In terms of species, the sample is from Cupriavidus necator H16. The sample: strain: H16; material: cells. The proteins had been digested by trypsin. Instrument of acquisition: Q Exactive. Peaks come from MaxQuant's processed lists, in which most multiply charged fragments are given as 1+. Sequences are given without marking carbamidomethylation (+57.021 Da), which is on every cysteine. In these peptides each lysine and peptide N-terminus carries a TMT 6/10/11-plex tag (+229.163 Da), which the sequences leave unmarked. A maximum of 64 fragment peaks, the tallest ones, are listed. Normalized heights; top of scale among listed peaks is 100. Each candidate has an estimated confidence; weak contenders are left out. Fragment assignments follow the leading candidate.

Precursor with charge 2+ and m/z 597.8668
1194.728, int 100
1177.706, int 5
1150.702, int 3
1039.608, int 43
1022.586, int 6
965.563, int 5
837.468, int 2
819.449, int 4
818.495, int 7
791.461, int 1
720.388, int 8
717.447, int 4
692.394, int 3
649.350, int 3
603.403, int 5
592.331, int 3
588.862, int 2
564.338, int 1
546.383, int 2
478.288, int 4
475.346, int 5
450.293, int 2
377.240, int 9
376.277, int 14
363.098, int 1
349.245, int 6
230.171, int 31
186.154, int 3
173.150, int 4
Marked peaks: 230.17 (cleaved tag); 349.25 (a1); 376.28 (y1); 377.24 (b1); 450.29 (a2); 475.35 (y2); 478.29 (b2); 546.38 (y3); 564.34 (a3); 588.86 (precursor-H2O^2+); 592.33 (b3); 603.40 (y4); 649.35 (b4); 692.39 (a5); 717.45 (y5); 720.39 (b5); 818.50 (y6); 1194.73 (precursor)
Suggested sequence: FTNGAVK, confident
Mods: only the fixed ones; Monoisotopic mass: 1193.7174 Da; Precursor error: +1.4 ppm; Explained intensity: 73%; Backbone bonds with an ion: 6 of 6; Protein: ATP synthase subunit alpha (atpA, Q0K5M5); Protein positions: 312-318; Species: Cupriavidus necator; Order not shown by the fragments: none